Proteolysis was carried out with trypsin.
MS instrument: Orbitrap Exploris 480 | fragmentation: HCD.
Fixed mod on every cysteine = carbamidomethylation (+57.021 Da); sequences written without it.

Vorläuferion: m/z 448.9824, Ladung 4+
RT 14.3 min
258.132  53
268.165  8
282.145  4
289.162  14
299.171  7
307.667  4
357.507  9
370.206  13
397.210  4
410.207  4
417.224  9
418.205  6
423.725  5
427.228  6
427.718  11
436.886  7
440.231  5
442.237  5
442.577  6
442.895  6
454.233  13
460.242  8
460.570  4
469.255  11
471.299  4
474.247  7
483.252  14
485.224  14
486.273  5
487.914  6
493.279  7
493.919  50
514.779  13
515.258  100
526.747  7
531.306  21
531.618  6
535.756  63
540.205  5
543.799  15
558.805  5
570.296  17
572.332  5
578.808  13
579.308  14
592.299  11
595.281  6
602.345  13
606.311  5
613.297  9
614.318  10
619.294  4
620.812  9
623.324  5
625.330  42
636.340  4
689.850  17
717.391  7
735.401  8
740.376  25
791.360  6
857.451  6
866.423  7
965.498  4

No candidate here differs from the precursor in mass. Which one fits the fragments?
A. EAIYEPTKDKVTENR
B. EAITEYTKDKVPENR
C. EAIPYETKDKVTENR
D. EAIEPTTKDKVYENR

Selected: B, EAITEYTKDKVPENR. Ion types: b and y; matched: 5 for A, 16 for B, 5 for C and 5 for D.

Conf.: 0.99
Peak annotations: 515.26 [y(4)+], 258.13 [y(4)++], 493.92 [y(12)+++], 625.33 [y(10)++], 740.38 [y(12)++], 689.85 [y(11)++], 543.80 [y(9)++], 289.16 [y(2)+], 614.32 [y(5)+], 417.22 [y(10)+++], 460.24 [y(11)+++], 493.28 [y(8)++], 857.45 [y(7)+], 418.21 [y(3)+], 531.62 [y(13)+++], 397.21 [b(4)-H2O+], 307.67 [y(5)++]
Probable co-eluting peptide: QGLQEGITDDHAPMKR (4+, m/z 449.72): 299.17 [b(3)+], 427.23 [b(4)+], 531.31 [y(4)+], 602.35 [y(5)+], 613.30 [b(6)+]